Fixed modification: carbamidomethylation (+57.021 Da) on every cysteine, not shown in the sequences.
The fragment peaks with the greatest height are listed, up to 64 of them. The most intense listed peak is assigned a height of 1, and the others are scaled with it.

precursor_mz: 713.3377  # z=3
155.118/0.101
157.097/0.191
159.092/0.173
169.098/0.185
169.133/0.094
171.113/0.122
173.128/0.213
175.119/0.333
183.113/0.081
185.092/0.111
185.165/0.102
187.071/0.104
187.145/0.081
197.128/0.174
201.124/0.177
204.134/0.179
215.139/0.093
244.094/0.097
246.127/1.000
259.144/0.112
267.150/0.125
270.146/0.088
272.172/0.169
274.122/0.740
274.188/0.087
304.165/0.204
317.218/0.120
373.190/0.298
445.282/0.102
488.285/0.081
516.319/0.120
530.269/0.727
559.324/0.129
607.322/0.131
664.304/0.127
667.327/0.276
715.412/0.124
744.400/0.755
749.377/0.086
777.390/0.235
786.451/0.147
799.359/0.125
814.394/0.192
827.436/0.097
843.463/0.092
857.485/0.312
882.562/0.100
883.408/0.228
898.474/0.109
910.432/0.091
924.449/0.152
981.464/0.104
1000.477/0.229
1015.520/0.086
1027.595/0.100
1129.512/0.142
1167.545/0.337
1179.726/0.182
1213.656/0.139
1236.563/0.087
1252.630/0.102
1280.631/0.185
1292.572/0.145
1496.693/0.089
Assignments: [(175.12, "y1"), (530.27, "y6"), (667.33, "y7"), (814.39, "y8"), (1000.48, "y9"), (1129.51, "y10"), (1292.57, "y11"), (799.36, "y14(2+)"), (883.41, "y16(2+)"), (274.12, "b2"), (373.19, "b3"), (246.13, "a2"), (270.15, "int PAT"), (159.09, "imm(W)")]
First choice: CLVPATGFYEWFHPGGGSR 0.99
Modified residues: only the fixed ones; Calculated mass: 2136.9840 Da; Precursor mass error: +3.4 ppm; Backbone bonds with an ion: 10 of 18; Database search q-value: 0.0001; Observed mass: 2136.991 Da; Order taken from the database: C1-L2, P4-A5, T6-F8, P14-S18

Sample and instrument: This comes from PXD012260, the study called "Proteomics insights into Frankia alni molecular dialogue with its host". Sample species: Frankia alni ACN14a. The sample: strain: ACN14a. Digest: trypsin. Measured on Q Exactive.